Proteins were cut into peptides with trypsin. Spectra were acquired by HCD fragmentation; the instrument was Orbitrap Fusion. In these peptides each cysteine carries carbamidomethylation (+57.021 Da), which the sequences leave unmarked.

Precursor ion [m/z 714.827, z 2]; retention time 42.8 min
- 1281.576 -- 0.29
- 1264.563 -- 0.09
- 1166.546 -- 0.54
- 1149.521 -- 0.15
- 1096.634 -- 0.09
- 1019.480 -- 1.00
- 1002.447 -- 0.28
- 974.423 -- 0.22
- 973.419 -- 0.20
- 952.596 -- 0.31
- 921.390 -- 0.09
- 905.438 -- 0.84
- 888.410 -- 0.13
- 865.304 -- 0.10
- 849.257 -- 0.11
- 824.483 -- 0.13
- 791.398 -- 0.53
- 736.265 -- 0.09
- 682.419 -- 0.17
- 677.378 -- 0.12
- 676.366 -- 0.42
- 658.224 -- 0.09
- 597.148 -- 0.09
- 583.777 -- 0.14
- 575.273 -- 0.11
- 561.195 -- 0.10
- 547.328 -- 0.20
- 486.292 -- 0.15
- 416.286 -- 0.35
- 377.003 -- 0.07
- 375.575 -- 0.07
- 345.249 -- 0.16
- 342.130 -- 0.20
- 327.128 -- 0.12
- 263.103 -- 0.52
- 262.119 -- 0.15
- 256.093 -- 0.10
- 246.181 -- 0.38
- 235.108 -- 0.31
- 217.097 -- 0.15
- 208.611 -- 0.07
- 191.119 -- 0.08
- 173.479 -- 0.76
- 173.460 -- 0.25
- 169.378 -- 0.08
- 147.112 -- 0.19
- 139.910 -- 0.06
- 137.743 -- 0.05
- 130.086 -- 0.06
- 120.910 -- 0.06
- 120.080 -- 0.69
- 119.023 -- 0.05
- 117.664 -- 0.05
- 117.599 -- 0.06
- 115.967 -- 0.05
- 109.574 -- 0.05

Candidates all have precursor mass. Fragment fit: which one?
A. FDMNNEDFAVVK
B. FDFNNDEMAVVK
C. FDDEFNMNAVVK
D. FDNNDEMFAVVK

B.

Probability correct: 0.99
Fragment annotation:
147.112	y1 +K
246.181	y2 +V
345.249	y3 +V
416.286	y4 +A
547.328	y5 +M
676.366	y6 +E
791.398	y7 +D
905.438	y8 +N
1019.480	y9 +N
1166.546	y10 +F
583.777	y10++
1281.576	y11 +D
263.103	b2 +FD
130.086	y1-NH3
888.410	y8-NH3
1002.447	y9-NH3
1149.521	y10-NH3
1264.563	y11-NH3
736.265	b6-NH3
865.304	b7-NH3
235.108	a2
262.119	int. FN
120.080	Imm-F